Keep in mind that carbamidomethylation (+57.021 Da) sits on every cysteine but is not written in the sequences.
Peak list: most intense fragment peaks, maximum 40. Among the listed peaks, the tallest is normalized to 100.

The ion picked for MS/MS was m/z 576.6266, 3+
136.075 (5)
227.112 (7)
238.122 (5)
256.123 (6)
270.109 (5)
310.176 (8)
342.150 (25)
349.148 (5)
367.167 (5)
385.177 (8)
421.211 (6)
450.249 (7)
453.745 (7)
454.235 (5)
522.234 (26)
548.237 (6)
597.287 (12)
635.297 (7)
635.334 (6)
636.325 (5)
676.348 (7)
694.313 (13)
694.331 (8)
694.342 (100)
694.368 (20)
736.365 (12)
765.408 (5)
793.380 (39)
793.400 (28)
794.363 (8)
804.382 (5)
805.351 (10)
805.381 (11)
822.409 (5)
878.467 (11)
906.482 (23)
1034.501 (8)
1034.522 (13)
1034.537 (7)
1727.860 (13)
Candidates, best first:
* SRYDITGLQPGTEYK [high]
Modified residues: none
Formula: C76H118N20O26
Monoisotopic mass: 1726.8526 Da
Mass error: +3.1 ppm
Bond coverage: 7 of 14
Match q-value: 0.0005
Assigned peaks:
136.075  immonium Y
227.112  b2-NH3
310.176  y2
421.211  y3-H2O
453.745  b8²⁺
522.234  b4
548.237  PGTEY internal
597.287  y5
636.325  b12-H2O²⁺
694.342  y6
736.365  b6
793.380  b7
804.382  y7-H2O
805.381  y7-NH3
822.409  y7
906.482  b8
1034.522  b9
1727.860  precursor

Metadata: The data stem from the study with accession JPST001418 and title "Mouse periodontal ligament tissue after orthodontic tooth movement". The sample originates from Mus musculus. Sample conditions: strain: C57BL/6J; material: periodontal ligament, distal side (tension); treatment: none (contralateral control molar); time: 14 days. Cleaved with trypsin. Data acquired on TripleTOF 5600.